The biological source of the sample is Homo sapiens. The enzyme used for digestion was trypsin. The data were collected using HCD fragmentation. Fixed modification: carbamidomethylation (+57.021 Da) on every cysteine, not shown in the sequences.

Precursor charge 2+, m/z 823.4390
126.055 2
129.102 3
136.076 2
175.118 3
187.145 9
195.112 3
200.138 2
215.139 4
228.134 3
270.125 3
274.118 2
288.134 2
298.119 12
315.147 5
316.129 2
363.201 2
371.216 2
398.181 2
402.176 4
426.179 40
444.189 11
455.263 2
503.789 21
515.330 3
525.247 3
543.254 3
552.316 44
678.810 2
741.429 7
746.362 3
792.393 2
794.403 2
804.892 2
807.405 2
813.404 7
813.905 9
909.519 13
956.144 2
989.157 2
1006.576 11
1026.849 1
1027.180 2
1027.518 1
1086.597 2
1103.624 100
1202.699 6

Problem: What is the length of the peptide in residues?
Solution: Residue count: 14.

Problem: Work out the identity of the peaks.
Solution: {"175.12": "y1", "515.33": "y4", "741.43": "y6", "909.52": "y8", "455.26": "y8++", "1006.58": "y9", "503.79": "y9++", "1103.62": "y10", "552.32": "y10++", "1202.70": "y11", "316.13": "b2", "444.19": "b3", "543.25": "b4", "1086.60": "y10-NH3", "298.12": "b2-H2O", "426.18": "b3-H2O", "525.25": "b4-H2O", "288.13": "a2", "195.11": "internal-PP", "200.14": "internal-QV-CO", "228.13": "internal-QV", "315.15": "internal-WQ"}

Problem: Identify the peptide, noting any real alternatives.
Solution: [Acetyl]-SWQVPPPAPEVQIR 0.99

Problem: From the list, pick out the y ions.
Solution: y1, y4, y6, y8, y9, y10 and y11.

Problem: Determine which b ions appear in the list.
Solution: b2, b3 and b4.

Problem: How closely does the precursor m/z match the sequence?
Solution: Calculated m/z: 823.4385; error: +0.6 ppm.